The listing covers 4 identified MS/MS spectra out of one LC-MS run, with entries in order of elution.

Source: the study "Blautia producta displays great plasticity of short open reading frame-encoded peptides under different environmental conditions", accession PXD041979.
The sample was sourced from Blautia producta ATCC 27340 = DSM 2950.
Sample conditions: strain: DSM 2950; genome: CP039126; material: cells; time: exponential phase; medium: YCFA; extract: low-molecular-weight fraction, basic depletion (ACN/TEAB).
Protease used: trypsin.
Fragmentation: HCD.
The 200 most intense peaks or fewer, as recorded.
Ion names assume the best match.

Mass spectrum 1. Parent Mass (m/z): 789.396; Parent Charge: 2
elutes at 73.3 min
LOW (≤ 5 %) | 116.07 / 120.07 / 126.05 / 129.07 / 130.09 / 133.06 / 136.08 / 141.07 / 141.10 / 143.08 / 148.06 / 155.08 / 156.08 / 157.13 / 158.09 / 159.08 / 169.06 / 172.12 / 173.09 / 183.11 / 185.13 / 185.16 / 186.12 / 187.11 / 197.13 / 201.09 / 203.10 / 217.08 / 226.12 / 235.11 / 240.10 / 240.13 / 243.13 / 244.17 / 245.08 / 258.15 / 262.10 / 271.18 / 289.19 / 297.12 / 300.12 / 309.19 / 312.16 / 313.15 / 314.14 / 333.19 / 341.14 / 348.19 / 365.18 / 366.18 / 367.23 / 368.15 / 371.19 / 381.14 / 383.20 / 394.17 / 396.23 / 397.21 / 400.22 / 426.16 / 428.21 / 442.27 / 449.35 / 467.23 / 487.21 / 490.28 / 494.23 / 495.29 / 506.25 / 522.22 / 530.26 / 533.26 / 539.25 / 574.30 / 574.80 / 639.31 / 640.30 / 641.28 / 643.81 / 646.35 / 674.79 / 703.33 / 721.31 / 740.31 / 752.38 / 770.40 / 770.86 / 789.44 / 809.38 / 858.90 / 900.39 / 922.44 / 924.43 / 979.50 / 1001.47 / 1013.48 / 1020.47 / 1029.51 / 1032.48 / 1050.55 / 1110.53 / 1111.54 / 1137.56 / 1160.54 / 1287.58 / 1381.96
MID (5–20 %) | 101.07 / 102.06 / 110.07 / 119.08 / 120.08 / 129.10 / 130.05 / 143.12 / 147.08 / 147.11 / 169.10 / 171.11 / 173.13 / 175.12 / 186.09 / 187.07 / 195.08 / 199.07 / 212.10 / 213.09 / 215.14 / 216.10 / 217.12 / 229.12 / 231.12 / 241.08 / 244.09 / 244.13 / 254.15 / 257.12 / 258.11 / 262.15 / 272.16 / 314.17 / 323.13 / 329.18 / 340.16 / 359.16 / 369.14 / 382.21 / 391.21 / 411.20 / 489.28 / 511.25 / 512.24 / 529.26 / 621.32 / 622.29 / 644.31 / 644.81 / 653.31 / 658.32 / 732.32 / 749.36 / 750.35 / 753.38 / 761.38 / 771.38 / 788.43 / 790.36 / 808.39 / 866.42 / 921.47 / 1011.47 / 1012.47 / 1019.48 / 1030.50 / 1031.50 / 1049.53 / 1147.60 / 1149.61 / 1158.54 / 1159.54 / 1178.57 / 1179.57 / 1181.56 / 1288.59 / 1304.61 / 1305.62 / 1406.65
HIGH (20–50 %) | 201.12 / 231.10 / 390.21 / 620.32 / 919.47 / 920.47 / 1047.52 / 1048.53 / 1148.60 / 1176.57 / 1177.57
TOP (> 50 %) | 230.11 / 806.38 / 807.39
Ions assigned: y_1 at 175.12; y_2 at 262.15; y_3 at 333.19; y_4 at 390.21; y_5 at 489.28; y_6 at 620.32; y_7 at 749.36; y_8 at 806.38; y_9 at 919.47; y_10 at 1047.52; y_11 at 1176.57; y_12 at 1304.61; y_13(2+) at 703.33; b_2 at 171.11; b_3 at 272.16; b_4 at 400.22; b_5 at 529.26; b_7 at 770.40; y_1-NH3 at 158.09; y_7-H2O(2+) at 366.18; y_10-H2O at 1029.51; y_10-NH3 at 1030.50; y_12-H2O(2+) at 643.81; y_12-NH3(2+) at 644.31; b_3-H2O at 254.15; b_4-H2O at 382.21; b_4-NH3 at 383.20; b_5-H2O at 511.25; b_5-NH3 at 512.24; b_6-H2O at 639.31; b_6-NH3 at 640.30; b_7-H2O at 752.38; b_7-NH3 at 753.38; a_2 at 143.12; a_3 at 244.17; GA internal at 129.07; AS-H2O internal at 141.07; AS internal at 159.08; GE-H2O internal at 169.06; GE internal at 187.07; LT-H2O internal at 197.13; TQ-H2O internal at 212.10; LT internal at 215.14; GAS internal at 216.10; TQ internal at 230.11; MV internal at 231.12; QE-H2O internal at 240.10; QE internal at 258.11; TQE-H2O internal at 341.14; TQE internal at 359.16; EQL internal at 371.19; EQLG internal at 428.21; immonium Q at 101.07; immonium E at 102.06; b_2+i at 172.12; y_4+i at 391.21; y_5+i at 490.28; y_12-NH3(2+)+i at 644.81; y_8+i at 807.39; y_8+2i at 808.39; y_9+i at 920.47; y_9+2i at 921.47; y_10-NH3+i at 1031.50; y_10+i at 1048.53; y_10+2i at 1049.53; y_11+i at 1177.57; y_11+2i at 1178.57; y_11+3i at 1179.57; y_12+i at 1305.62
Potential peptides:
1. GLTQEQLGEMVGASR via the M+2 peak | 0.99
Molecular formula: C64H110N20O24S | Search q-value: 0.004 | Source protein: Helix-turn-helix transcriptional regulator (GXM18_02475, A0ABX6J306)

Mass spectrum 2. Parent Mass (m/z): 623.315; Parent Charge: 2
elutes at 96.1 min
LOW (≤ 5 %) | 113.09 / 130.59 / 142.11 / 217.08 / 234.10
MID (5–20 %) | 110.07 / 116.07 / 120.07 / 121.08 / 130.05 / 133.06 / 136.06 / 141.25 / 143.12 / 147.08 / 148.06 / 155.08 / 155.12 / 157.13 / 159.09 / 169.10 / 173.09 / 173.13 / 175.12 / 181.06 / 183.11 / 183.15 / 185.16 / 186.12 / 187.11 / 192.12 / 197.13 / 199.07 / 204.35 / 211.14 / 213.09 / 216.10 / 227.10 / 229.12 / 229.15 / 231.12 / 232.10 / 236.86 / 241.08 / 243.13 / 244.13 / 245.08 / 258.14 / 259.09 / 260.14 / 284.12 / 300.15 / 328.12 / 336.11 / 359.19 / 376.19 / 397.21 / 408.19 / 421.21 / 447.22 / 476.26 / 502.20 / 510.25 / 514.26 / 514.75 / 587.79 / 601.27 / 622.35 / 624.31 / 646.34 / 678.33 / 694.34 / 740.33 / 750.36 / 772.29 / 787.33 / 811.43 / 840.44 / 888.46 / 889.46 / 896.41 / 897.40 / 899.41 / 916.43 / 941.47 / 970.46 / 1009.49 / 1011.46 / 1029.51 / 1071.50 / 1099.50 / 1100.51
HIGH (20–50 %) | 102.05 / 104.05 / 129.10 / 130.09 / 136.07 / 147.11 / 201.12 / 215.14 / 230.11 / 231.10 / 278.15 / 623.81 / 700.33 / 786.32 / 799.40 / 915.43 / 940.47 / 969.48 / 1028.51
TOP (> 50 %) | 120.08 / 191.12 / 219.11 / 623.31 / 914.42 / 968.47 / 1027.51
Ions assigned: y_1 at 147.11; y_2 at 278.15; y_5 at 601.27; y_6 at 700.33; y_7 at 799.40; y_8 at 914.42; y_9 at 1027.51; y_9(2+) at 514.26; y_10(2+) at 587.79; b_2 at 219.11; b_4 at 447.22; b_9 at 968.47; b_10 at 1099.50; y_1-H2O at 129.10; y_1-NH3 at 130.09; y_2-H2O at 260.14; y_8-H2O at 896.41; y_8-NH3 at 897.40; y_9-H2O at 1009.49; a_2 at 191.12; a_9 at 940.47; precursor(2+) at 623.31; TA-H2O internal at 155.08; TA internal at 173.09; VT-CO internal at 173.13; VT-H2O internal at 183.11; VT internal at 201.12; ID internal at 229.12; FID internal at 376.19; immonium M at 104.05; immonium F at 120.08; immonium F+i at 121.08; a_2+i at 192.12; precursor(2+)+i at 623.81; precursor(2+)+2i at 624.31; y_8+i at 915.43; y_8+2i at 916.43; a_9+i at 941.47; y_9+i at 1028.51; y_9+2i at 1029.51; b_10+i at 1100.51
Potential peptides:
1. AFIDVVTAEMK with a sodium ion in place of a proton (+21.982 Da) (unlocalised) | 0.90
Source protein: HU family DNA-binding protein (GXM18_22690, A0ABX6JHC0)

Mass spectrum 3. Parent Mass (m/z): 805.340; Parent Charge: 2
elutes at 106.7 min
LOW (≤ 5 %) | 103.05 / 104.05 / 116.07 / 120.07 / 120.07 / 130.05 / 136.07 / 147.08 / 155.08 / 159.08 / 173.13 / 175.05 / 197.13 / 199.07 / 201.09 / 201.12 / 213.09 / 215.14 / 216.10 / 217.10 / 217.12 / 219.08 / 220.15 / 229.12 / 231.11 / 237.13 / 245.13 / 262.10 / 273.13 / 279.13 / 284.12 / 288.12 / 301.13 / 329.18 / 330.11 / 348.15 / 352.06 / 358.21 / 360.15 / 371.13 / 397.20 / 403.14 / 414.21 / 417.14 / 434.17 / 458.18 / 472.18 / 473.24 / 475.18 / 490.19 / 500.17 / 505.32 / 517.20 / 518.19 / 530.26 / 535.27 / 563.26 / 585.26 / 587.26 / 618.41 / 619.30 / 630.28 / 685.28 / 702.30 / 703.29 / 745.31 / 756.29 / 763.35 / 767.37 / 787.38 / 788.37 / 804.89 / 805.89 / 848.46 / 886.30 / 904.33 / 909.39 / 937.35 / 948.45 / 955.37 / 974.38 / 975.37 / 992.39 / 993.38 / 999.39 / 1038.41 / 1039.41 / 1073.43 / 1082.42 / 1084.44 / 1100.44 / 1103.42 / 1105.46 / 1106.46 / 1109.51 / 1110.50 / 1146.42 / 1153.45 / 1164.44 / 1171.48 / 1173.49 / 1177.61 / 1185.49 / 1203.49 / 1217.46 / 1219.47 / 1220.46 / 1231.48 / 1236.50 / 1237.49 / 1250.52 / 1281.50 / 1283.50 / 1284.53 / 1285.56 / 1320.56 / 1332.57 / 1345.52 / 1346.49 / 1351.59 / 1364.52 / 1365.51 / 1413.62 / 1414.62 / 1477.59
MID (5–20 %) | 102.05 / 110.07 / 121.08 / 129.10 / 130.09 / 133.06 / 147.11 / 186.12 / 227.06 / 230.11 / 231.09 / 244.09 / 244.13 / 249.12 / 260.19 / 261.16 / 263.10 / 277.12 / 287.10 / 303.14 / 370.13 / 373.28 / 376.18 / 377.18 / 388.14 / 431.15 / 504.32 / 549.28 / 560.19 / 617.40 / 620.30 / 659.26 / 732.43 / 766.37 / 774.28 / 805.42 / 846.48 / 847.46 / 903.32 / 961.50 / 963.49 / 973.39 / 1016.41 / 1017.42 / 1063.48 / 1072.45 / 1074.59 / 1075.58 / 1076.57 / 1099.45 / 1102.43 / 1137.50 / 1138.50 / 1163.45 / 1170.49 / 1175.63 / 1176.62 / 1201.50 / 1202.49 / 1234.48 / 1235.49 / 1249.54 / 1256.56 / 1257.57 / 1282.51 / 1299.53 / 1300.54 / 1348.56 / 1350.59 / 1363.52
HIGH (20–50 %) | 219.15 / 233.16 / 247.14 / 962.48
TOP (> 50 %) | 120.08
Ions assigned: y_1 at 133.06; y_2 at 262.10; y_4 at 560.19; y_5 at 659.26; y_6 at 774.28; y_7 at 903.32; y_8 at 1016.41; y_9 at 1163.45; y_10 at 1234.48; y_11 at 1363.52; b_2 at 247.14; b_3 at 376.18; b_10 at 1201.50; b_11 at 1348.56; y_2-H2O at 244.09; y_7-NH3 at 886.30; y_8-NH3 at 999.39; y_9-CH4SO at 1099.45; y_9-NH3 at 1146.42; y_10-CH4SO at 1170.49; y_10-NH3 at 1217.46; y_11-CH4SO at 1299.53; y_11-H2O at 1345.52; y_11-NH3 at 1346.49; b_5-CH4SO at 530.26; b_10-CH4SO at 1137.50; b_12-CH4SO at 1413.62; a_2 at 219.15; FEA internal at 348.15; immonium E at 102.05; immonium M at 104.05; immonium F at 120.08; immonium F+i at 121.08; a_2+i at 220.15; y_7+i at 904.33; y_8+i at 1017.42; y_9-CH4SO+i at 1100.44; b_10-CH4SO+i at 1138.50; y_10-CH4SO+i at 1171.48; b_10+i at 1202.49; b_10+2i at 1203.49; y_10+i at 1235.49; y_10+2i at 1236.50; y_11-CH4SO+i at 1300.54; y_11+i at 1364.52; y_11+2i at 1365.51; b_12-CH4SO+i at 1414.62
Potential peptides:
1. VFEAM(+15.99)LEDVEFEN plus a sodium ion in place of a proton (+21.982 Da), site not determined | 0.90
Source protein: DUF1292 domain-containing protein (GXM18_20590, A0ABX6JC28)

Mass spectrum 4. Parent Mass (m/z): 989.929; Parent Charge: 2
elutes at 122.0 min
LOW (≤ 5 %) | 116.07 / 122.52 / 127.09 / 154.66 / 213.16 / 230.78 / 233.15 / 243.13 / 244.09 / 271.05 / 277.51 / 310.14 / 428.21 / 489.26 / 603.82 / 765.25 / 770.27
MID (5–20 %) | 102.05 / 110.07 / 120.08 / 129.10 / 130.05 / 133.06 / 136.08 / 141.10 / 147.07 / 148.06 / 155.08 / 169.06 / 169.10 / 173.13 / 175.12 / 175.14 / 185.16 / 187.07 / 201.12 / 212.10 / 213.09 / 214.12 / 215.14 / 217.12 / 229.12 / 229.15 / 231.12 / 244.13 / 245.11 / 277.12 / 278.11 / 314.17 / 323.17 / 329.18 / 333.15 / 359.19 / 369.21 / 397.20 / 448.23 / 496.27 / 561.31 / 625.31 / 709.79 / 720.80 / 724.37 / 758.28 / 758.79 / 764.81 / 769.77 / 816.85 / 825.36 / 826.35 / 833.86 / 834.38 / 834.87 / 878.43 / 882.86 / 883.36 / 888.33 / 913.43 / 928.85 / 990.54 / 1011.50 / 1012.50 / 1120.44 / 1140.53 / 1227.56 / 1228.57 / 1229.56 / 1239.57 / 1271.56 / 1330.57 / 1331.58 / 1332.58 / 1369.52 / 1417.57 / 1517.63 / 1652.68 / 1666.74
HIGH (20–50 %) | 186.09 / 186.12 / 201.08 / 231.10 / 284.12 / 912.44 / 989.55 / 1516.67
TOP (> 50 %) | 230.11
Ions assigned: y_1 at 175.12; y_4 at 448.23; y_5 at 561.31; y_6 at 724.37; y_8 at 912.44; y_9 at 1011.50; y_10 at 1140.53; y_11 at 1227.56; y_12 at 1330.57; y_14 at 1516.67; b_2 at 186.09; b_3 at 333.15; b_2-NH3 at 169.06; immonium E at 102.05; immonium F at 120.08; immonium Y at 136.08; y_9+i at 1012.50; y_11+i at 1228.57; y_11+2i at 1229.56; y_12+i at 1331.58; y_12+2i at 1332.58
Potential peptides:
1. ANFEGECSEVGMYLAMAR via the M+1 peak | 0.90
Source protein: NADH peroxidase (GXM18_15300, A0ABX6J9Q3)